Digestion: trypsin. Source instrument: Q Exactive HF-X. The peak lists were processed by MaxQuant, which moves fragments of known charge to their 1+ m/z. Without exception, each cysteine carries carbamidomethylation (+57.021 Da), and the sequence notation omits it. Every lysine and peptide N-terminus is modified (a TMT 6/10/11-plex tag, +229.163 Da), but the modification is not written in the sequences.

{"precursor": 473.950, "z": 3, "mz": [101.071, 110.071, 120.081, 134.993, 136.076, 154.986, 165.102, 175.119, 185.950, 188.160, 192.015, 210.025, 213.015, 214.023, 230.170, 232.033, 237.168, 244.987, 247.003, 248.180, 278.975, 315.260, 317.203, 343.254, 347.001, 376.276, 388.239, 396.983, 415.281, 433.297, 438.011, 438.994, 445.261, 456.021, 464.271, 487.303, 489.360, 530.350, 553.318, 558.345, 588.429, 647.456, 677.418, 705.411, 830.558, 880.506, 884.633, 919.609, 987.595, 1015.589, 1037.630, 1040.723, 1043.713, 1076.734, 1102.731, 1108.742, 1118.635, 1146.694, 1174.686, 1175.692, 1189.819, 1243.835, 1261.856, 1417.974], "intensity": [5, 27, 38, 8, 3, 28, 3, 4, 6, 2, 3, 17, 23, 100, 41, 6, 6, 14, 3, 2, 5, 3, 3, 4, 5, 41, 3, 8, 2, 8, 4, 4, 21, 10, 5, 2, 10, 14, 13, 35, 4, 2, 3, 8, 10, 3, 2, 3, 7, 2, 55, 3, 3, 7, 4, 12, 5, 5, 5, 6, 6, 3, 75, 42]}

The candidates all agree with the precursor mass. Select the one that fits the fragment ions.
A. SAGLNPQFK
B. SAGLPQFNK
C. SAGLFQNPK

Best fit: C

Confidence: confident, 99%
Matched peaks: Imm-Q (101.071) | Imm-F (120.081) | tag ion (230.170) | y2++ (237.168) | b1+ (317.203) | y1+ (376.276) | b2+ (388.239) | b3+ (445.261) | a4+ (530.350) | b4+ (558.345) | a5+ (677.418) | b5+ (705.411)